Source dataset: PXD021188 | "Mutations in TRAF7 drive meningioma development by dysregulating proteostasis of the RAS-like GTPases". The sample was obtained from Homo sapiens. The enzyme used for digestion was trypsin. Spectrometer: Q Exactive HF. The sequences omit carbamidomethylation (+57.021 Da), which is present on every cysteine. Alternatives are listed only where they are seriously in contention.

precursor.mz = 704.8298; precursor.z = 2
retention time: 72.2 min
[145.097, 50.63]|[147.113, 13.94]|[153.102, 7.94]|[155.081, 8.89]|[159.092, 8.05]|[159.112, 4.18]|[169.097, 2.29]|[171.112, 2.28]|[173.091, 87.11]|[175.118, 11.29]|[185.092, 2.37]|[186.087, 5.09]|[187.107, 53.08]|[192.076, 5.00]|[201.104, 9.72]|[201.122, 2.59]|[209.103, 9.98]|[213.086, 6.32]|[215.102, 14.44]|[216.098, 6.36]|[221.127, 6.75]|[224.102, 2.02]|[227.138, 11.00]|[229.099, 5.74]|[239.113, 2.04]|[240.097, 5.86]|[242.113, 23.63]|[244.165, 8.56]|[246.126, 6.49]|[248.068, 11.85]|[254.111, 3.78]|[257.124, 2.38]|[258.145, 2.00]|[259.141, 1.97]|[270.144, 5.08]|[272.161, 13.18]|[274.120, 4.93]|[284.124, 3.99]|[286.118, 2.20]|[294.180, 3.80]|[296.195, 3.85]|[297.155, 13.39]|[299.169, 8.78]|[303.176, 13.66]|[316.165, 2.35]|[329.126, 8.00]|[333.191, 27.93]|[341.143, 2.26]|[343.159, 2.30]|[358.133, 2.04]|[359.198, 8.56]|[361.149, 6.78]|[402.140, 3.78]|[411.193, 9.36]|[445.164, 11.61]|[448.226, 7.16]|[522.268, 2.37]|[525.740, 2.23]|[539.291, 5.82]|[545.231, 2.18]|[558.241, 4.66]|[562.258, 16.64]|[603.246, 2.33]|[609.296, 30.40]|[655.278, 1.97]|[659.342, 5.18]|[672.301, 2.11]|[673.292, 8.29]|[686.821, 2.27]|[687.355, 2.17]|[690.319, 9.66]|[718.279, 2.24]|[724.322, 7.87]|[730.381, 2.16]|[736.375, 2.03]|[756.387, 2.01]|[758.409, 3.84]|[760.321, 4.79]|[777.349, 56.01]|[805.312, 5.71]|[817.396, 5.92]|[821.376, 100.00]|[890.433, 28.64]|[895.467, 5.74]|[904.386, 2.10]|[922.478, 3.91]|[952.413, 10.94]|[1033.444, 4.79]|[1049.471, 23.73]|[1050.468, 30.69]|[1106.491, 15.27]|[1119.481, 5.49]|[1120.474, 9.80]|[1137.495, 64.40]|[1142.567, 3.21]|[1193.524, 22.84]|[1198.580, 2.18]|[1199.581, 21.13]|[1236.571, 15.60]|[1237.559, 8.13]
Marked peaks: 145.097 is a2, 147.113 is y1, 155.081 is b2-H2O, 159.092 is Imm-W, 159.112 is internal VS-CO, 169.097 is internal VS-H2O, 171.112 is internal AV, 173.091 is b2, 187.107 is internal VS, 201.122 is internal LS, 216.098 is internal SQ, 244.165 is a3, 246.126 is internal CL-CO, 248.068 is internal SC, 258.145 is internal AVS, 272.161 is b3, 274.120 is internal CL, 316.165 is y2-NH3, 333.191 is y2, 358.133 is internal QND, 359.198 is b4, 445.164 is internal SQND, 448.226 is y3, 525.740 is y8++, 545.231 is y4-NH3, 562.258 is y4, 672.301 is y5-H2O, 673.292 is y5-NH3, 690.319 is y5, 760.321 is y6-NH3, 777.349 is y6, 890.433 is y7, 1033.444 is y8-NH3, 1050.468 is y8, 1119.481 is y9-H2O, 1120.474 is y9-NH3, 1137.495 is y9, 1236.571 is y10
Match: TAVSCLSQNDWK - confident
Modified residues: only the fixed ones
Molecular formula: C59H93N17O21S
Share of listed intensity explained: 53%
Species: Homo sapiens
Observed mass: 1407.645 Da